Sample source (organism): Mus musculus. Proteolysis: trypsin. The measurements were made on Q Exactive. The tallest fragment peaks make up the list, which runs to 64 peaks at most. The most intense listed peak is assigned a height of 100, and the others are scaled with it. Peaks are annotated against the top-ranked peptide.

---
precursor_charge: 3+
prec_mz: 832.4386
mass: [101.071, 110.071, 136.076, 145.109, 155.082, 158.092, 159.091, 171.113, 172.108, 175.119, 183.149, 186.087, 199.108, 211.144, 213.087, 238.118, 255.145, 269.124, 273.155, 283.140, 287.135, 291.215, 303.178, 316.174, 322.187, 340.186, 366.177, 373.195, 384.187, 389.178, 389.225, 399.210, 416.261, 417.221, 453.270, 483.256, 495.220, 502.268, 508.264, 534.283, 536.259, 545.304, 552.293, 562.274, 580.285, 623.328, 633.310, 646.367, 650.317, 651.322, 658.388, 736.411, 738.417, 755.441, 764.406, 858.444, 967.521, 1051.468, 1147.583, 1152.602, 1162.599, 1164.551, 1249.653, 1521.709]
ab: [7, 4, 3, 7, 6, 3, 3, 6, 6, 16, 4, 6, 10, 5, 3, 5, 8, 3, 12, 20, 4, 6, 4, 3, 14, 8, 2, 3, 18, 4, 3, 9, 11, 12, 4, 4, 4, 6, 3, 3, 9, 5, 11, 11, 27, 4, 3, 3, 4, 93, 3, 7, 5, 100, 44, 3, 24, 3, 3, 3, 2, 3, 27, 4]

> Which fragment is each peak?
755.441 (y6), 651.322 (b5), 764.406 (b6), 1249.653 (y11), 580.285 (b4), 967.521 (y8), 283.140 (internal PGQ), 384.187 (internal PTGQ), 175.119 (y1), 273.155 (y4^2), 417.221 (b3), 562.274 (b4-H2O), 552.293 (a4), 416.261 (y3), 199.108 (internal PT), 399.210 (b3-H2O), 340.186 (internal PLE), 101.071 (Imm-Q), 145.109 (tag ion), 736.411 (a6), 171.113 (internal PT-CO), 186.087 (internal GQ), 155.082 (internal PG), 738.417 (y6-NH3), 211.144 (internal LP), 545.304 (y4), 287.135 (internal TGQ), 623.328 (a5), 483.256 (internal PTGQV), 303.178 (y2), 183.149 (internal LP-CO), 495.220 (internal PGQPD), 453.270 (internal PLEL), 1152.602 (y10), 213.087 (internal PD), 316.174 (b2), 136.076 (Imm-Y), 389.225 (a3), 633.310 (b5-H2O), 158.092 (y1-NH3), 1147.583 (b10), 658.388 (y5), 269.124 (internal TGQ-H2O)

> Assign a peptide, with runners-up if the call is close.
[+144.1021]-GNTYALPTGQVPGQPDPLELQR (0.99)